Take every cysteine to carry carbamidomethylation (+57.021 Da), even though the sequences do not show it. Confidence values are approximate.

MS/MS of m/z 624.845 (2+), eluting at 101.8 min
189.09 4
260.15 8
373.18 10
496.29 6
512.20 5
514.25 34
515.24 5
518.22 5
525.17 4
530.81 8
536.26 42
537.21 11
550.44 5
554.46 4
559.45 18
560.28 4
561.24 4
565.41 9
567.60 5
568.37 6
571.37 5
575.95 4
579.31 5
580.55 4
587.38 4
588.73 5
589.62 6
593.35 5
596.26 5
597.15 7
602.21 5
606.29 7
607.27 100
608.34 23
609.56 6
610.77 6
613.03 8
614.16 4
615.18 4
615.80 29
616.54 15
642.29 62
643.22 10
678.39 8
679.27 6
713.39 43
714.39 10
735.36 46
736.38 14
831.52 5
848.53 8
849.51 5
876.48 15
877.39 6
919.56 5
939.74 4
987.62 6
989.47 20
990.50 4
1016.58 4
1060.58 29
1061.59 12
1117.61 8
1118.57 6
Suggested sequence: EVTALGAAYLAGL
ID confidence: 99%
Formula: C57H93N13O18; Explained intensity: 75%; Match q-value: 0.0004; Source protein: Glycerol kinase (glpK, P0A6F4); Protein positions: 438-450; Neutral mass: 1247.675 Da; Termini: one end was not made by the enzyme; Order not shown by the fragments: E1-T3
Interpreted peaks:
189.09 4 y2
260.15 8 y3
373.18 10 y4
496.29 6 b5-H2O
512.20 5 unassigned
514.25 34 b5
515.24 5 b5 13C
518.22 5 y5-H2O
525.17 4 unassigned
530.81 8 unassigned
536.26 42 y5
537.21 11 y5 13C
550.44 5 unassigned
554.46 4 unassigned
559.45 18 unassigned
560.28 4 unassigned
561.24 4 unassigned
565.41 9 unassigned
567.60 5 unassigned
568.37 6 unassigned
571.37 5 b6
575.95 4 unassigned
579.31 5 unassigned
580.55 4 unassigned
587.38 4 unassigned
588.73 5 unassigned
589.62 6 unassigned
593.35 5 unassigned
596.26 5 unassigned
597.15 7 unassigned
602.21 5 unassigned
606.29 7 unassigned
607.27 100 y6
608.34 23 y6 13C
609.56 6 unassigned
610.77 6 unassigned
613.03 8 unassigned
614.16 4 unassigned
615.18 4 unassigned
615.80 29 prec-H2O²⁺
616.54 15 unassigned
642.29 62 b7
643.22 10 b7 13C
678.39 8 y7
679.27 6 unassigned
713.39 43 b8
714.39 10 b8 13C
735.36 46 y8
736.38 14 y8 13C
831.52 5 unassigned
848.53 8 y9
849.51 5 y9 13C
876.48 15 b9
877.39 6 b9 13C
919.56 5 y10
939.74 4 unassigned
987.62 6 unassigned
989.47 20 b10
990.50 4 b10 13C
1016.58 4 unassigned
1060.58 29 b11
1061.59 12 b11 13C
1117.61 8 b12
1118.57 6 b12 13C

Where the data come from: The material is from Escherichia coli. Sample conditions: method: C18 nanoLC, Orbitrap Fusion Lumos, positive mode, DDA CID. Digestion protease: trypsin. The fragments were produced by CID. Fragment tolerance: 0.5 m/z.